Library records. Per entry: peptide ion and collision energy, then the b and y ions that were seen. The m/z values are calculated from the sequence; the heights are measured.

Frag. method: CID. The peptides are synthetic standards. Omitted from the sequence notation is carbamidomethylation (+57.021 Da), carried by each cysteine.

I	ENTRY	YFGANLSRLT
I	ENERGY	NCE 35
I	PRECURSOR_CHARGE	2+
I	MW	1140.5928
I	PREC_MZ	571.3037
MZ,norm. int.,Ion
233.150,0.05,y2
311.139,0.21,b2
352.208,0.02,y6^2
368.160,0.12,b3
389.251,0.09,y3
416.238,0.02,y8^2
439.198,0.11,b4
455.233,0.20,b8^2
476.283,0.41,y4
489.772,0.13,y9^2
511.775,0.55,b9^2
553.241,0.49,b5
589.367,0.15,y5
666.325,0.12,b6
703.410,0.36,y6
753.357,0.03,b7
774.447,0.08,y7
831.468,1.00,y8
909.458,0.19,b8
978.537,0.04,y9
1022.542,0.08,b9

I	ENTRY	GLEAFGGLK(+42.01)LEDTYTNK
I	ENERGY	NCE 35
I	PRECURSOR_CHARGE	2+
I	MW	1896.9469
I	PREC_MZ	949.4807
MZ,norm. int.,Ion
300.155,0.02,b3
362.203,0.13,y3
371.193,0.05,b4
518.261,0.10,b5
525.267,0.16,y4
575.282,0.08,b6
577.290,0.01,y9^2
626.314,0.23,y5
632.304,0.06,b7
633.832,0.01,y10^2
690.854,0.02,y12^2
741.341,0.44,y6
745.388,0.22,b8
764.388,0.21,y13^2
768.883,0.02,b14^2
799.907,0.23,y14^2
819.406,0.01,b15^2
864.428,0.09,y15^2
870.384,0.66,y7
876.428,0.03,b16^2
915.493,0.43,b9
920.970,0.02,y16^2
983.468,0.87,y8
1028.578,0.34,b10
1153.573,0.87,y9
1157.620,0.29,b11
1266.658,0.17,y10
1272.647,0.18,b12
1323.679,0.42,y11
1373.695,0.16,b13
1380.701,1.00,y12
1527.769,0.23,y13
1536.758,0.14,b14
1598.806,0.05,y14
1637.806,0.09,b15
1751.849,0.06,b16

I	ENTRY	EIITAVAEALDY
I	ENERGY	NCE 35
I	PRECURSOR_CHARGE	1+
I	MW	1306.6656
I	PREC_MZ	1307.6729
MZ,norm. int.,Ion
528.303,0.02,b5
627.371,0.11,b6
681.309,0.03,y6
698.408,0.11,b7
780.377,0.02,y7
827.451,0.21,b8
898.488,1.00,b9
952.462,0.02,y9
1011.572,0.91,b10
1065.546,0.02,y10
1126.599,0.62,b11

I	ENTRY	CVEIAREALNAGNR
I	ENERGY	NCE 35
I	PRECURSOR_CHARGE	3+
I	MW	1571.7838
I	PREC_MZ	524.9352
MZ,norm. int.,Ion
260.106,0.09,b2
266.135,0.01,y5^2
322.677,0.01,y6^2
346.183,0.08,y3
365.189,0.02,b6^2
389.149,0.06,b3
417.220,0.07,y4
429.711,0.03,b7^2
465.229,0.18,b8^2
500.768,0.04,y9^2
502.233,0.03,b4
531.263,0.10,y5
536.286,0.17,y10^2
578.793,0.06,b10^2
592.828,0.18,y11^2
614.311,0.08,b11^2
644.347,0.06,y6
657.350,1.00,y12^2
706.884,0.04,y13^2
929.451,0.04,b8
1042.535,0.01,b9

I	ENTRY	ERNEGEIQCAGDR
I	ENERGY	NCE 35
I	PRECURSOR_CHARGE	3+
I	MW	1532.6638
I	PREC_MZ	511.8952
MZ,norm. int.,Ion
175.119,0.05,y1
286.151,0.01,b2
290.146,0.21,y2
347.167,0.46,y3
353.650,0.34,y6^2
358.154,0.07,b6^2
400.194,0.02,b3
410.193,0.43,y7^2
414.696,0.42,b7^2
418.204,0.46,y4
478.725,0.66,b8^2
503.225,0.64,y9^2
529.237,0.05,b4
558.741,0.43,b9^2
567.746,0.02,y10^2
578.235,1.00,y5
586.258,0.10,b5
594.259,0.44,b10^2
622.770,0.08,b11^2
624.767,0.06,y11^2
680.283,0.06,b12^2
702.818,0.03,y12^2
706.294,0.56,y6
715.301,0.46,b6
819.378,0.05,y7
828.385,0.19,b7
956.443,0.06,b8

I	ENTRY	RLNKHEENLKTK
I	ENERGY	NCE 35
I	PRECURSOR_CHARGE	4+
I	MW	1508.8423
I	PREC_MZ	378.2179
MZ,norm. int.,Ion
147.113,0.01,y1
245.173,0.02,y4^2
248.160,0.24,y2
256.669,0.05,b4^2
270.192,0.04,b2
287.827,0.02,y7^3
302.195,0.04,y5^2
325.198,0.03,b5^2
333.514,1.00,y8^3
366.716,0.06,y6^2
384.235,0.06,b3
389.720,0.02,b6^2
414.226,0.01,y10^3
431.237,0.08,y7^2
454.241,0.03,b7^2
455.253,0.11,b11^3
499.767,0.25,y8^2
511.262,0.07,b8^2
512.330,0.27,b4
567.804,0.08,b9^2
603.382,0.01,y5
631.852,0.01,b10^2

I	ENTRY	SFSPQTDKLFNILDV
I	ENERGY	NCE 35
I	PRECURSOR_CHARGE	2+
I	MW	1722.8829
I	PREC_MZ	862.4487
MZ,norm. int.,Ion
322.140,0.02,b3
346.197,0.12,y3
459.281,0.02,y4
547.251,0.02,b5
573.324,0.09,y5
576.290,0.02,b10^2
648.299,0.04,b6
653.356,0.03,y11^2
689.854,0.59,b12^2
701.882,0.52,y12^2
720.393,0.11,y6
745.398,0.27,y13^2
746.396,0.65,b13^2
763.326,0.09,b7
803.909,1.00,b14^2
818.933,0.05,y14^2
833.477,0.09,y7
891.421,0.05,b8
961.572,0.04,y8
1004.505,0.16,b9
1076.599,0.03,y9
1151.573,0.32,b10
1177.646,0.05,y10
1265.616,0.15,b11
1378.700,0.25,b12
1402.758,0.03,y12
1491.784,0.02,b13

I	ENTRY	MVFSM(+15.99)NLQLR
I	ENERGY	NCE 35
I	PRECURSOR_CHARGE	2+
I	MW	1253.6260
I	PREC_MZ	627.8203
MZ,norm. int.,Ion
231.116,0.09,b2
288.203,0.12,y2
378.185,0.07,b3
395.716,0.02,y6^2
416.262,0.24,y3
439.232,0.03,y7^2
465.217,0.03,b4
512.766,1.00,y8^2
529.346,0.07,y4
562.300,0.07,y9^2
612.252,0.05,b5
643.389,0.13,y5
726.295,0.03,b6
790.424,0.12,y6
839.379,0.09,b7
877.456,0.32,y7
967.438,0.09,b8
1024.524,0.46,y8
1080.522,0.09,b9
1123.593,0.02,y9

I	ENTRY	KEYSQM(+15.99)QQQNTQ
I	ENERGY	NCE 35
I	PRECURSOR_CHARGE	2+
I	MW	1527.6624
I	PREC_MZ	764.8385
MZ,norm. int.,Ion
248.124,0.07,y2
421.208,0.13,b3
456.200,0.02,b7^2
490.226,0.13,y4
508.240,0.02,b4
520.229,0.04,b8^2
584.259,0.06,b9^2
618.284,0.13,y5
636.299,0.09,b5
641.280,0.13,b10^2
691.804,1.00,b11^2
746.343,0.44,y6
783.334,0.07,b6
893.378,0.19,y7
911.393,0.20,b7
1039.451,0.43,b8
1108.469,0.24,y9
1167.510,0.35,b9
1281.553,0.17,b10
1382.600,0.09,b11

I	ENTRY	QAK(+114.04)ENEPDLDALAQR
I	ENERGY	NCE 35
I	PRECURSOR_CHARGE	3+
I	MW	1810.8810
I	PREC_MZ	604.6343
MZ,norm. int.,Ion
244.153,0.02,y4^2
286.145,0.01,b4^2
303.178,0.10,y2
374.215,0.40,y3
393.727,0.02,y7^2
407.688,0.02,b6^2
442.241,0.03,b3
456.215,0.01,b7^2
487.299,0.28,y4
499.767,1.00,y9^2
513.728,0.04,b8^2
558.336,0.22,y5
564.288,0.02,y10^2
570.270,0.08,b9^2
571.283,0.02,b4
621.310,0.02,y11^2
627.784,0.05,b10^2
663.302,0.07,b11^2
673.363,0.34,y6
685.326,0.02,b5
685.831,0.02,y12^2
719.844,0.07,b12^2
755.363,0.03,b13^2
786.447,0.10,y7
806.900,0.10,y13^2
814.369,0.10,b6
819.392,0.02,b14^2
842.418,0.01,y14^2
901.474,0.04,y8
998.527,0.13,y9

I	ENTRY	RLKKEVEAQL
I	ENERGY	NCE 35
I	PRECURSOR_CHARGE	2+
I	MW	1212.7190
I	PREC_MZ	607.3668
MZ,norm. int.,Ion
260.160,0.01,y2
270.192,0.02,b2
331.198,0.03,y3
398.287,0.06,b3
442.272,0.04,b7^2
460.240,0.04,y4
477.790,0.10,b8^2
526.382,0.09,b4
529.316,0.02,y9^2
541.819,1.00,b9^2
655.425,0.05,b5
754.493,0.11,b6
816.446,0.03,y7
883.536,0.15,b7
954.573,0.19,b8

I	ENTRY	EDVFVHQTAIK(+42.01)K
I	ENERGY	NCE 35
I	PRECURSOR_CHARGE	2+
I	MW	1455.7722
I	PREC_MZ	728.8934
MZ,norm. int.,Ion
245.077,0.03,b2
317.218,0.22,y2
344.145,0.09,b3
430.302,0.08,y3
434.256,0.14,y7^2
483.790,0.14,y8^2
491.214,0.14,b4
501.340,0.11,y4
514.246,0.01,b9^2
557.324,0.31,y9^2
590.282,0.12,b5
602.387,0.20,y5
606.859,0.81,y10^2
655.841,0.03,b11^2
664.372,0.10,y11^2
855.400,0.12,b7
867.505,1.00,y7
956.447,0.07,b8
966.573,0.29,y8
1027.484,0.11,b9
1113.641,0.15,y9
1140.568,0.26,b10
1310.674,0.21,b11